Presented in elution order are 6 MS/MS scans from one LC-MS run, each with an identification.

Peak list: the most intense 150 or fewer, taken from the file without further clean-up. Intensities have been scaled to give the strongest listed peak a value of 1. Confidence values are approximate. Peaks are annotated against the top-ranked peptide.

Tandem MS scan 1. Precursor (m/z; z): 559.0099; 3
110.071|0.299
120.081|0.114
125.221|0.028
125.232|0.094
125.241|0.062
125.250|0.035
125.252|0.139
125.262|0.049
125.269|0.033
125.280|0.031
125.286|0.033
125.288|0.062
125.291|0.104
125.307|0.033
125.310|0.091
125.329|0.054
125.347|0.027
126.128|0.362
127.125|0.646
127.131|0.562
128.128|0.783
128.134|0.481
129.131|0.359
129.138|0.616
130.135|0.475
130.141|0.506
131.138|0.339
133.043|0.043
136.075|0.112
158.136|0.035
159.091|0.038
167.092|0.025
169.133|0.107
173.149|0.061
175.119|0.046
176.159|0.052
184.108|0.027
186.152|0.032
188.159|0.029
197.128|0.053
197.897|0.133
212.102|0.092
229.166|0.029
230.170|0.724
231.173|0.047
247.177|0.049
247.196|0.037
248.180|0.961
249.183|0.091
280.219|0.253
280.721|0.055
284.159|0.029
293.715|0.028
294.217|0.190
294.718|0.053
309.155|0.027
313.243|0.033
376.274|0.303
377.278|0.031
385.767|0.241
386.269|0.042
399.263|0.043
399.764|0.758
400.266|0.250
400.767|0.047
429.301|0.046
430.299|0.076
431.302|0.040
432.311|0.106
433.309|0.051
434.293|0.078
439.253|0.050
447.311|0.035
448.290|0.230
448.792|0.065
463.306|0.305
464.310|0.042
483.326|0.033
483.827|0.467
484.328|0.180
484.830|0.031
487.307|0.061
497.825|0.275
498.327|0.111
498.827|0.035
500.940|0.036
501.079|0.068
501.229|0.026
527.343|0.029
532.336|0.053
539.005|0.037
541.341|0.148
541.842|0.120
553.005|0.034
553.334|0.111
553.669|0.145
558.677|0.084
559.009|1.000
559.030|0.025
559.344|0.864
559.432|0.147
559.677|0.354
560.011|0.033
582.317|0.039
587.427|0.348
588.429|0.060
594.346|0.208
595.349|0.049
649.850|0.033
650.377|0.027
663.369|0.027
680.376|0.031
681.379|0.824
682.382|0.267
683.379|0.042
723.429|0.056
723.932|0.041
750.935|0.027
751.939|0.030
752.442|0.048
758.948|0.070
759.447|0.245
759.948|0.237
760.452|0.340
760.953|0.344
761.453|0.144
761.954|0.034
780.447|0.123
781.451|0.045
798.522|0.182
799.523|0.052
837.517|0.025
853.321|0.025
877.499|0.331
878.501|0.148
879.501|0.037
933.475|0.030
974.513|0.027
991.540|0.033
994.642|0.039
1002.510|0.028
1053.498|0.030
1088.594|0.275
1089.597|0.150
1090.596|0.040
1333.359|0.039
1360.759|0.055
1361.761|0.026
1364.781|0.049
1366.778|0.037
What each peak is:
ion	m/z
reporter	126.128
reporter	127.125
reporter	127.131
reporter	128.128
reporter	128.134
reporter	129.131
reporter	129.138
reporter	130.135
reporter	130.141
reporter	131.138
int. PV-CO	169.133
int. PN-CO	184.108
int. PV	197.128
int. PN	212.102
intact tag	230.170
intact tag M+1	231.173
int. PVS	284.159
b1++	294.217
b1++ M+1	294.718
int. PNP	309.155
y1	376.274
y1 M+1	377.278
b3++	399.764
b3++ M+1	400.266
b3++ M+2	400.767
y6++	439.253
b4++	448.290
b4++ M+1	448.792
y2	463.306
y2 M+1	464.310
b5++	497.825
b5++ M+1	498.327
b5++ M+2	498.827
b6-H2O++	532.336
b6++	541.341
b6++ M+1	541.842
precursor-H2O+++	553.005
precursor-NH3+++	553.334
precursor-NH3+++ M+1	553.669
precursor+++	559.009
precursor+++ M+1	559.344
precursor+++ M+2	559.677
precursor+++ M+3	560.011
b1	587.427
b1 M+1	588.429
y3	594.346
y3 M+1	595.349
b8++	650.377
y4-H2O	663.369
y4	681.379
y4 M+1	682.382
y4 M+2	683.379
y5	780.447
y5 M+1	781.451
b3	798.522
b3 M+1	799.523
y6	877.499
y6 M+1	878.501
y6 M+2	879.501
y7-NH3	974.513
y7	991.540
b5	994.642
y8	1088.594
y8 M+1	1089.597
y8 M+2	1090.596
Best match: (+229.16)-K(+229.16)PNPVSMSK(+229.16) (prob. 0.99)
Calculated mass: 1674.0107 Da
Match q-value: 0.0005
Protein: Uridine phosphorylase 2 (UPP2, A0A8C5FA07)
Position in protein: 179-187
Residues the ladder does not order: none

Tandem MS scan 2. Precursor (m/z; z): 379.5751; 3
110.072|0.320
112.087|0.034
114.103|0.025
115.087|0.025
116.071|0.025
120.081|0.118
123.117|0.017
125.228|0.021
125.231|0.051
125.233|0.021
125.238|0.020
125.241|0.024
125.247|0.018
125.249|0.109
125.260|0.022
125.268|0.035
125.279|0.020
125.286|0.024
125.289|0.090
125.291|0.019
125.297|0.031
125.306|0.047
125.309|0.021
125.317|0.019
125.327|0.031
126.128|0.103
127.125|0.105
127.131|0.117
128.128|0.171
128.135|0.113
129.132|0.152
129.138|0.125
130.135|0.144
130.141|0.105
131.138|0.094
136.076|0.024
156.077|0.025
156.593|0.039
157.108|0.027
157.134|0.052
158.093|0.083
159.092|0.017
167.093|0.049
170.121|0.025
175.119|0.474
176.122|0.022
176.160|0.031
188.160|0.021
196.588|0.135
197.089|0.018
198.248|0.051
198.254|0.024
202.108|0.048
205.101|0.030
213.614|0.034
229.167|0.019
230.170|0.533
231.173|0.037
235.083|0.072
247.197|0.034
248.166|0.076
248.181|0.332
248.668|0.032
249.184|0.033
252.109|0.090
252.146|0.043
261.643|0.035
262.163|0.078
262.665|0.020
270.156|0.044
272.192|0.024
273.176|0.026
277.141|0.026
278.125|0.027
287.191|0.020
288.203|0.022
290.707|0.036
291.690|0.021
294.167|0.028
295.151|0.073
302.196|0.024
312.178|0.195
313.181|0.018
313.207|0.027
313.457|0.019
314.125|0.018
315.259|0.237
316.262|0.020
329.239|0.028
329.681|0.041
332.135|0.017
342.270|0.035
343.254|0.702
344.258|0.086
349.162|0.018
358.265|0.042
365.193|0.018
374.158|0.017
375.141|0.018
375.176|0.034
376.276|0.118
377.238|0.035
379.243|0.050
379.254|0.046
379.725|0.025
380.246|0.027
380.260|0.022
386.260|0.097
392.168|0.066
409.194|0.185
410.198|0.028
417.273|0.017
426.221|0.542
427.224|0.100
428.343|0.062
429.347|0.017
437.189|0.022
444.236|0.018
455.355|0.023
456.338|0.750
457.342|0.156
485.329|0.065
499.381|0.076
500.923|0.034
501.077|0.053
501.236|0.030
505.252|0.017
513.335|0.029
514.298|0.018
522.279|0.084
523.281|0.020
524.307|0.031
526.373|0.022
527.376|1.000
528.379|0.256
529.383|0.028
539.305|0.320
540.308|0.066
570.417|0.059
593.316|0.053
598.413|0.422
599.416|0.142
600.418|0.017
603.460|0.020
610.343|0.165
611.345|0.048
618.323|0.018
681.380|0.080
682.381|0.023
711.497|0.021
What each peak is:
ion	m/z
immonium H	110.072
immonium R-NH3	112.087
reporter	126.128
reporter	127.125
reporter	127.131
reporter	128.128
reporter	128.135
reporter	129.132
reporter	129.138
reporter	130.135
reporter	130.141
reporter	131.138
y2++	156.593
y1-H2O	157.108
y1-NH3	158.093
y1	175.119
y1 M+1	176.122
y3-NH3++	205.101
y3++	213.614
intact tag	230.170
intact tag M+1	231.173
int. NH	252.109
y4-NH3++	261.643
y4++	270.156
y2-H2O	294.167
y2-NH3	295.151
y2	312.178
y2 M+1	313.181
a1	315.259
a1 M+1	316.262
b1	343.254
b1 M+1	344.258
int. LNH	365.193
y3-NH3	409.194
y3-NH3 M+1	410.198
y3	426.221
y3 M+1	427.224
a2	428.343
a2 M+1	429.347
b2	456.338
b2 M+1	457.342
a3	499.381
y4-NH3	522.279
y4-NH3 M+1	523.281
b3	527.376
b3 M+1	528.379
b3 M+2	529.383
y4	539.305
y4 M+1	540.308
a4	570.417
y5-NH3	593.316
b4	598.413
b4 M+1	599.416
b4 M+2	600.418
y5	610.343
y5 M+1	611.345
y6	681.380
y6 M+1	682.381
b5	711.497
Best match: (+229.16)-ILAALNHR (prob. 0.99)
Calculated mass: 1135.7029 Da
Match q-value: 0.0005
Protein: J domain-containing protein (dnajc13, A0A8C4Z5B5)
Position in protein: 2111-2118
Residues the ladder does not order: none

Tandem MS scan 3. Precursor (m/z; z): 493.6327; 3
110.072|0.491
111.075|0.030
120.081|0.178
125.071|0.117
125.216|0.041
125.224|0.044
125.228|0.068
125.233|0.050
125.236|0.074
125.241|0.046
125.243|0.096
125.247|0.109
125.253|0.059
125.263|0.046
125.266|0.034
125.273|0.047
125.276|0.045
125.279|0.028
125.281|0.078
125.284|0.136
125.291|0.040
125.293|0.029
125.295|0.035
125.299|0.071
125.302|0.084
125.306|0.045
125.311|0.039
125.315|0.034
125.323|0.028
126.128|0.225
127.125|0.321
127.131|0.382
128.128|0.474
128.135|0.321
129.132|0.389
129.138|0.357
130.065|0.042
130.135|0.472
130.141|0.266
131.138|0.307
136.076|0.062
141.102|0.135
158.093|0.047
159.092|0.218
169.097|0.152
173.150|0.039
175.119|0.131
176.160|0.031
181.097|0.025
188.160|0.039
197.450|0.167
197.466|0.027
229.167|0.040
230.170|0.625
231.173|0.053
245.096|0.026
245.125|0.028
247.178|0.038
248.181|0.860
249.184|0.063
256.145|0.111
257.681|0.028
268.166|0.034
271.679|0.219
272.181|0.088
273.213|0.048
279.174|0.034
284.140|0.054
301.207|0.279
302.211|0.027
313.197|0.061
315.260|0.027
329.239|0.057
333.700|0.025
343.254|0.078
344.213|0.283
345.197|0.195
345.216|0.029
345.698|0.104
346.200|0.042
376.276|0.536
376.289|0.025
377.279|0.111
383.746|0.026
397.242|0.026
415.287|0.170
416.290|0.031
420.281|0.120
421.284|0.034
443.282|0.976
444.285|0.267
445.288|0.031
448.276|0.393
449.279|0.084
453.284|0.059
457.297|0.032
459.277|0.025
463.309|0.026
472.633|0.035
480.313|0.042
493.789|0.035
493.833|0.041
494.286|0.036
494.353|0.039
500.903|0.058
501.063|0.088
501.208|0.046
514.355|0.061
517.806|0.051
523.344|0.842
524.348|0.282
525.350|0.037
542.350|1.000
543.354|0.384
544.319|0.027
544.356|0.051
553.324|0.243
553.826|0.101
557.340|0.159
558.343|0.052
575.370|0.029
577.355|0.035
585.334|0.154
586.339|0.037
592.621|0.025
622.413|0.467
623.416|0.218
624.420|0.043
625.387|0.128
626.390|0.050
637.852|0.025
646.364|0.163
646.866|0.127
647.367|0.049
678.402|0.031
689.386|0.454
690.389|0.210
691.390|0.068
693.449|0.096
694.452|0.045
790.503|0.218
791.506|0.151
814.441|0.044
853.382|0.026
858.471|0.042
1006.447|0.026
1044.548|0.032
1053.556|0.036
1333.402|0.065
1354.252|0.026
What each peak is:
ion	m/z
immonium F	120.081
reporter	126.128
reporter	127.125
reporter	127.131
reporter	128.128
reporter	128.135
reporter	129.132
reporter	129.138
reporter	130.135
reporter	130.141
reporter	131.138
intact tag	230.170
intact tag M+1	231.173
int. PAV	268.166
b1	344.213
b1 M+1	345.216
y1	376.276
y1 M+1	377.279
a2	415.287
a2 M+1	416.290
b2	443.282
b2 M+1	444.285
b2 M+2	445.288
a3	514.355
y2	523.344
y2 M+1	524.348
y2 M+2	525.350
b3	542.350
b3 M+1	543.354
b3 M+2	544.356
y3	622.413
y3 M+1	623.416
y3 M+2	624.420
b4-CH4SO	625.387
b4-CH4SO M+1	626.390
b4	689.386
b4 M+1	690.389
b4 M+2	691.390
y4	693.449
y4 M+1	694.452
y5	790.503
y5 M+1	791.506
Best match: (+229.16)-NVVM(+15.99)PAVFK(+229.16) (prob. 0.99)
Calculated mass: 1477.8733 Da
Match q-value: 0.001
Protein: Ribosomal protein L4 (RPL4, A0A8C4Z9R6)
Position in protein: 28-36
Residues the ladder does not order: none

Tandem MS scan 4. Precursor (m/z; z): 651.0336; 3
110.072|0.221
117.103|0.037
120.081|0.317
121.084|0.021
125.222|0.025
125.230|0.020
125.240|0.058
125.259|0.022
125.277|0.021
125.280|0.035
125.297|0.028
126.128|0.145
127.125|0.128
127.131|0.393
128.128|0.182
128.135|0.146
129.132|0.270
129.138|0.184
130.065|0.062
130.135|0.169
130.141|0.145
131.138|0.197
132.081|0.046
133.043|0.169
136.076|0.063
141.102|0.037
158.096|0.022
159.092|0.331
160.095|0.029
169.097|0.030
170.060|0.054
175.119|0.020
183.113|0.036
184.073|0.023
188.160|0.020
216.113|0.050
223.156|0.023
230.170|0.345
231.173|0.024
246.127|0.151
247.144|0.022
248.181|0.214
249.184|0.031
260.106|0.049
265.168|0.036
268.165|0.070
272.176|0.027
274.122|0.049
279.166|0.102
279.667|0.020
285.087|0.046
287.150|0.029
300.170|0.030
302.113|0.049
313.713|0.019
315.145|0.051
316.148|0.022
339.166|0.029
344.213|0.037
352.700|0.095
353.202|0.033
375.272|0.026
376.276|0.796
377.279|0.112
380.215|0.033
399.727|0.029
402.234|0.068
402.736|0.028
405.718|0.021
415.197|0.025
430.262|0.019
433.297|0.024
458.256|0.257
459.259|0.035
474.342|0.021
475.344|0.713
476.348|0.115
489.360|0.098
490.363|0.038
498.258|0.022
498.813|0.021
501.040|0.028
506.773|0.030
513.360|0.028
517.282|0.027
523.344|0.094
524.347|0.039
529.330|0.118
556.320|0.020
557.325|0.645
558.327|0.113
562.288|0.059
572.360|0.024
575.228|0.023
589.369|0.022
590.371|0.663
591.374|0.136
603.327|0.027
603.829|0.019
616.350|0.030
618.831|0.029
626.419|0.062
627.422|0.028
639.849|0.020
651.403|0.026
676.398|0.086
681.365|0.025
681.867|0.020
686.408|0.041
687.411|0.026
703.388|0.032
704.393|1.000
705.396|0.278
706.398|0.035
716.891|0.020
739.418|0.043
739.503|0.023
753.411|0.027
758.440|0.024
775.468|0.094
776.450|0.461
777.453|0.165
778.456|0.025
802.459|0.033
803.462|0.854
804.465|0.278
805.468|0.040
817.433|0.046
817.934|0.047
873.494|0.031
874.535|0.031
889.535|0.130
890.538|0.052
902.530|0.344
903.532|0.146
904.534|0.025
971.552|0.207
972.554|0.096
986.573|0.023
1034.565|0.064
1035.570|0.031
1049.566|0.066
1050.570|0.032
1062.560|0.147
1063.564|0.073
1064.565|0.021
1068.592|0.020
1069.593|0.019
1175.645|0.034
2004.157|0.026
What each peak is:
ion	m/z
immonium F	120.081
immonium F M+1	121.084
reporter	126.128
reporter	127.125
reporter	127.131
reporter	128.128
reporter	128.135
reporter	129.132
reporter	129.138
reporter	130.135
reporter	130.141
reporter	131.138
immonium C(cam)	133.043
immonium W	159.092
immonium W M+1	160.095
intact tag	230.170
intact tag M+1	231.173
int. C(+57.02)L-CO	246.127
int. VF	247.144
int. VC(+57.02)	260.106
int. LW-CO	272.176
int. C(+57.02)L	274.122
int. LW	300.170
int. WD	302.113
b1	344.213
y1	376.276
y1 M+1	377.279
y4-NH3++	380.215
int. LWD	415.197
a2	430.262
b2	458.256
b2 M+1	459.259
y2	475.344
y2 M+1	476.348
a3	529.330
b3	557.325
b3 M+1	558.327
y3-H2O	572.360
int. C(+57.02)LWD	575.228
y3	590.371
y3 M+1	591.374
a4	676.398
b4	704.393
b4 M+1	705.396
b4 M+2	706.398
y4-H2O	758.440
a5	775.468
y4	776.450
y4 M+1	777.453
y4 M+2	778.456
b5	803.462
b5 M+1	804.465
b5 M+2	805.468
a6	874.535
y5	889.535
y5 M+1	890.538
b6	902.530
b6 M+1	903.532
b6 M+2	904.534
a7	1034.565
a7 M+1	1035.570
y6	1049.566
y6 M+1	1050.570
b7	1062.560
b7 M+1	1063.564
b7 M+2	1064.565
b8	1175.645
Best match: (+229.16)-NNVFVVC(+57.02)LWDVK(+229.16) (prob. 0.99)
Calculated mass: 1950.0803 Da
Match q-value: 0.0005
Protein: Complement C1q-like protein 2 (LOC115561759, A0A8C5BRR1)
Position in protein: 170-181
Residues the ladder does not order: none

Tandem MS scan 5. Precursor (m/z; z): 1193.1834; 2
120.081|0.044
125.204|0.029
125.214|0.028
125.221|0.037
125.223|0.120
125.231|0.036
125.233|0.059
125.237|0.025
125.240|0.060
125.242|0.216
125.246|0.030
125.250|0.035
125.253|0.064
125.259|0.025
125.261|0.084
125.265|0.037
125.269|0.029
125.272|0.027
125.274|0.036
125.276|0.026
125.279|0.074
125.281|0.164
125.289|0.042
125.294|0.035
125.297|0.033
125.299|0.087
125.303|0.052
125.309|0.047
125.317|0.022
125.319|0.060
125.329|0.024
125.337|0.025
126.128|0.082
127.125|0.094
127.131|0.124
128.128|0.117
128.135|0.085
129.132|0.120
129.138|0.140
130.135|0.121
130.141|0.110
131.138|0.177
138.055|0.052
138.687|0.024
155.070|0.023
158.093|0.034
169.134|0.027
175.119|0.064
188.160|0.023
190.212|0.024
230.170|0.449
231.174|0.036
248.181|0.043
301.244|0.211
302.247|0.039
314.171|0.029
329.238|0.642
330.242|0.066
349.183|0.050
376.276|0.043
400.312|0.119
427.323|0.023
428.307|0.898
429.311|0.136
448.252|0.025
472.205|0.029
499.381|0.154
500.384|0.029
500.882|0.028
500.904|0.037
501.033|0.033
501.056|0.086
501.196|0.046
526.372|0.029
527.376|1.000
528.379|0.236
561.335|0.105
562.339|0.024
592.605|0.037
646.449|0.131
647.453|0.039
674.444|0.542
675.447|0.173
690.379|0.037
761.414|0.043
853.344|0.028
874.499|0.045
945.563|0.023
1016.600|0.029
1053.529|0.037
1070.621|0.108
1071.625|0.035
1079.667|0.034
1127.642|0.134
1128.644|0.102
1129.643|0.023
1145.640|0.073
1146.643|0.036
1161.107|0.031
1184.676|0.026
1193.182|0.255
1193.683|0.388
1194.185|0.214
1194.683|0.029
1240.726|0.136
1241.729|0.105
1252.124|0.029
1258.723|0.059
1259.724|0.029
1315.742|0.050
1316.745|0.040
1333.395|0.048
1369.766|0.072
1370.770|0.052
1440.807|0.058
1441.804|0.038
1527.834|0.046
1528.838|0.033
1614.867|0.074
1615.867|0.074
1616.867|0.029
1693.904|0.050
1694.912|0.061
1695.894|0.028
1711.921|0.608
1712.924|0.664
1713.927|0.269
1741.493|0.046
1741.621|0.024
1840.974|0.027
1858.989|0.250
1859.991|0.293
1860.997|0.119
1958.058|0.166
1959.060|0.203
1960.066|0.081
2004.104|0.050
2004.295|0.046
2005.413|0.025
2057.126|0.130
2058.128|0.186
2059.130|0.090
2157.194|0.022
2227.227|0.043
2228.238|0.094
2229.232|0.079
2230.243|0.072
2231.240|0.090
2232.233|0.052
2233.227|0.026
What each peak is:
ion	m/z
immonium F	120.081
reporter	126.128
reporter	127.125
reporter	127.131
reporter	128.128
reporter	128.135
reporter	129.132
reporter	129.138
reporter	130.135
reporter	130.141
reporter	131.138
y1-NH3	158.093
y1	175.119
intact tag	230.170
intact tag M+1	231.174
a1	301.244
a1 M+1	302.247
int. AEL	314.171
b1	329.238
b1 M+1	330.242
y3	349.183
a2	400.312
b2	428.307
b2 M+1	429.311
y4	448.252
int. PSSAE	472.205
a3	499.381
a3 M+1	500.384
b3	527.376
b3 M+1	528.379
y5	561.335
y5 M+1	562.339
a4	646.449
a4 M+1	647.453
b4	674.444
b4 M+1	675.447
y6	690.379
y7	761.414
y8	874.499
b7	945.563
b8	1016.600
y10	1070.621
y10 M+1	1071.625
y11	1127.642
y11 M+1	1128.644
y11 M+2	1129.643
b9	1145.640
b9 M+1	1146.643
precursor-NH3++	1184.676
precursor++	1193.182
precursor++ M+1	1193.683
precursor++ M+2	1194.185
precursor++ M+3	1194.683
y12	1240.726
y12 M+1	1241.729
b10	1258.723
b10 M+1	1259.724
b11	1315.742
b11 M+1	1316.745
y13	1369.766
y13 M+1	1370.770
y14	1440.807
y14 M+1	1441.804
y15	1527.834
y15 M+1	1528.838
y16	1614.867
y16 M+1	1615.867
y16 M+2	1616.867
y17-H2O	1693.904
y17-H2O M+1	1694.912
y17	1711.921
y17 M+1	1712.924
y17 M+2	1713.927
y18-H2O	1840.974
y18	1858.989
y18 M+1	1859.991
y18 M+2	1860.997
y19	1958.058
y19 M+1	1959.060
y19 M+2	1960.066
y20	2057.126
y20 M+1	2058.128
y20 M+2	2059.130
Best match: (+229.16)-VVVFPSSAELGPVLAELVSSR (prob. 0.99)
Calculated mass: 2384.3518 Da
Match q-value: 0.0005
Protein: 6-phosphogluconolactonase (pgls, A0A8C5F6H3)
Position in protein: 6-26
Residues the ladder does not order: P12-V13

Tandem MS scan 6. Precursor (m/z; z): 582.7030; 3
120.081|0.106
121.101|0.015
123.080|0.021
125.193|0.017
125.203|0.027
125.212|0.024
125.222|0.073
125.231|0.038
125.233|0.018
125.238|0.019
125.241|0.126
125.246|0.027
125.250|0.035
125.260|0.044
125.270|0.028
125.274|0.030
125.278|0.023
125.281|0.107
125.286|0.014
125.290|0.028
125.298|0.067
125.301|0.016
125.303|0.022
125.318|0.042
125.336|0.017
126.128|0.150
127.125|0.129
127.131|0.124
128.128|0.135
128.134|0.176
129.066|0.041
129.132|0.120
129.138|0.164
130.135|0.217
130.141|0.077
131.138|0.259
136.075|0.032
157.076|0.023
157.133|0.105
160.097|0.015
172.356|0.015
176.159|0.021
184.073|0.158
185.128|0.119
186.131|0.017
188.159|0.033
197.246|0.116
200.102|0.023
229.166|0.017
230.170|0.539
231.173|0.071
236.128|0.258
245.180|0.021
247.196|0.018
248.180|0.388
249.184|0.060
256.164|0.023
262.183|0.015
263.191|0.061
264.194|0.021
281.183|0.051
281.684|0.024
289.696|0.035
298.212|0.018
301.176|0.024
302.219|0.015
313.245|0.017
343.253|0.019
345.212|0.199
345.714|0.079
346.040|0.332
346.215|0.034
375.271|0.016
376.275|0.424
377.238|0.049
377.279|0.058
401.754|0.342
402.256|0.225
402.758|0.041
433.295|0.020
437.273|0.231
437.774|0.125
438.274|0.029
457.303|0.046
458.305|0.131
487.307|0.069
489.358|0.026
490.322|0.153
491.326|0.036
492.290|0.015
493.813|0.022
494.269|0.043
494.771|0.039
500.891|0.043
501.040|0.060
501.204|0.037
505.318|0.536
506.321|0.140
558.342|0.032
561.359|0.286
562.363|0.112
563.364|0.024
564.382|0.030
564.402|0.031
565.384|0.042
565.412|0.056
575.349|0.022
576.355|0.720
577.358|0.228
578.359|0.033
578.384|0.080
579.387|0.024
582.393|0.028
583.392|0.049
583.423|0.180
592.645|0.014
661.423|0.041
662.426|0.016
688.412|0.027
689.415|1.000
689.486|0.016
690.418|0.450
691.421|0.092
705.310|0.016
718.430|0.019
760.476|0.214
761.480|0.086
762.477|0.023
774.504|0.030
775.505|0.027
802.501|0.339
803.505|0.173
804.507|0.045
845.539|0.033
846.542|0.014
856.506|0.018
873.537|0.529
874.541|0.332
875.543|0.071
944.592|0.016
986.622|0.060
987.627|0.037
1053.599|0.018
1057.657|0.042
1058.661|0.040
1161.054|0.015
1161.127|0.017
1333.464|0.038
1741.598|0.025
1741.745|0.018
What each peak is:
ion	m/z
immonium F	120.081
reporter	126.128
reporter	127.125
reporter	127.131
reporter	128.128
reporter	128.134
reporter	129.132
reporter	129.138
reporter	130.135
reporter	130.141
reporter	131.138
int. LA-CO	157.133
int. LA	185.128
int. LA M+1	186.131
int. AQ	200.102
intact tag	230.170
intact tag M+1	231.173
int. ALA	256.164
int. LAL	298.212
y1	376.275
b1	377.238
y1 M+1	377.279
y2-H2O	487.307
b2	490.322
b2 M+1	491.326
y2	505.318
y2 M+1	506.321
y3-H2O	558.342
b3	561.359
b3 M+1	562.363
b3 M+2	563.364
y3	576.355
y3 M+1	577.358
y3 M+2	578.359
a4	661.423
a4 M+1	662.426
b4	689.415
b4 M+1	690.418
b4 M+2	691.421
y5	760.476
y5 M+1	761.480
y5 M+2	762.477
a5	774.504
a5 M+1	775.505
b5	802.501
b5 M+1	803.505
b5 M+2	804.507
a6	845.539
a6 M+1	846.542
b6-NH3	856.506
b6	873.537
b6 M+1	874.541
b6 M+2	875.543
y7	944.592
b7	986.622
b7 M+1	987.627
b8	1057.657
b8 M+1	1058.661
Best match: (+229.16)-FLAQLALALAEK(+229.16) (prob. 0.99)
Calculated mass: 1745.0857 Da
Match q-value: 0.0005
Residues the ladder does not order: none

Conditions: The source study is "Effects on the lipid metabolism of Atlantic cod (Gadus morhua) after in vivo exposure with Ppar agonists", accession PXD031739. Biological source: Gadus morhua. Recorded for this sample: material: liver. Proteins were cut into peptides with trypsin. Data were collected with HCD fragmentation on Q Exactive.